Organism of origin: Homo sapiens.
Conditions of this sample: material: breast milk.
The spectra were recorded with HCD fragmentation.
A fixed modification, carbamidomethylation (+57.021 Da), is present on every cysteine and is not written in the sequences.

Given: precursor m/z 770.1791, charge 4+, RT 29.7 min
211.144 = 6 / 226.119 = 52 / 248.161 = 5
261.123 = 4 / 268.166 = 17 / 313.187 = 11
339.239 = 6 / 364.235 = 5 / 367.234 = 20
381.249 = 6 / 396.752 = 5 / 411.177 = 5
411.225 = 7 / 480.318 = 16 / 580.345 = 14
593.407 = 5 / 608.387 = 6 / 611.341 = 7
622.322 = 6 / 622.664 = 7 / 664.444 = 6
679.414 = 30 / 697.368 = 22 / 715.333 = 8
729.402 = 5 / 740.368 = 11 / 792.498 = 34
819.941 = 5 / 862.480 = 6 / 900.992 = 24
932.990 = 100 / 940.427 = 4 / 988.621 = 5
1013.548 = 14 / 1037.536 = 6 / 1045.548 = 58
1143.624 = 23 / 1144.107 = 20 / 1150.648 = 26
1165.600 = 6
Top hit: LAQPAVVLPVPQPEIM(+15.99)EVPKAKDTVYTK
Assignment confidence: 90%
Mass error: -0.3 ppm
Protein match: Beta-casein (CSN2, P05814)
Residues: 84-111
Organism: Homo sapiens
Order not shown by the fragments: L1-Q3, P4-V6, P9-V10, P11-Q12, P13-E14, I15-V18, P19-D23, T24-V25, T27-K28
Marked peaks: y2 (248.161), y3 (411.225), y5 (611.341), y10 (1150.648), y14^2+ (819.941), y16^2+ (932.990), y18^2+ (1045.548), y18^3+ (697.368), b3 (313.187), b6 (580.345), b7 (679.414), b8 (792.498), b10 (988.621), y16-CH4SO^2+ (900.992), y18-CH4SO^2+ (1013.548), internal-LP (211.144), internal-QP (226.119), internal-PAV (268.166), internal-PAVV (367.234), internal-PAVVL (480.318), internal-PEIM(+15.99)EV (715.333)